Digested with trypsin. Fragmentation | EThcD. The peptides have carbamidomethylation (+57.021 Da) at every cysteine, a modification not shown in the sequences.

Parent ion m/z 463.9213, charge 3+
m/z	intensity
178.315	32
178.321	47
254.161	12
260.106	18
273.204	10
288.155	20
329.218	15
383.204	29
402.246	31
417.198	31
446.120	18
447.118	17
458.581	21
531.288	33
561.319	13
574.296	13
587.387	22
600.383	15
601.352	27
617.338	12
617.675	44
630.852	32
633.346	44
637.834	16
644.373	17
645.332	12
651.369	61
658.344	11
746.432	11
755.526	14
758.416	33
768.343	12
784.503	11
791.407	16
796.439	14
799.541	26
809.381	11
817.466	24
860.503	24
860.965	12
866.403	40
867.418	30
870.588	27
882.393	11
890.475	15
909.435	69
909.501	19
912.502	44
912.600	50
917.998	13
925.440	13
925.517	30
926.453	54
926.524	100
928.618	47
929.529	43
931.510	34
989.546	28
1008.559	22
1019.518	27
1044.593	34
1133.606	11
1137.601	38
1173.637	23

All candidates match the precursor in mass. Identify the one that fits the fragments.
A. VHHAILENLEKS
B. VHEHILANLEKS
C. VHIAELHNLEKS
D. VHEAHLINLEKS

Choice B, VHEHILANLEKS.

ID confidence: confident, 99%
Ion assignments: c2 = 254.161, c3 = 383.204, z5 = 574.296, c5 = 633.346, z11++ = 637.834, z6 = 645.332, c11++ = 651.369, c6 = 746.432, z7 = 758.416, c7 = 817.466, c8 = 931.510, z9 = 1008.559, c9 = 1044.593, z10 = 1137.601, c10 = 1173.637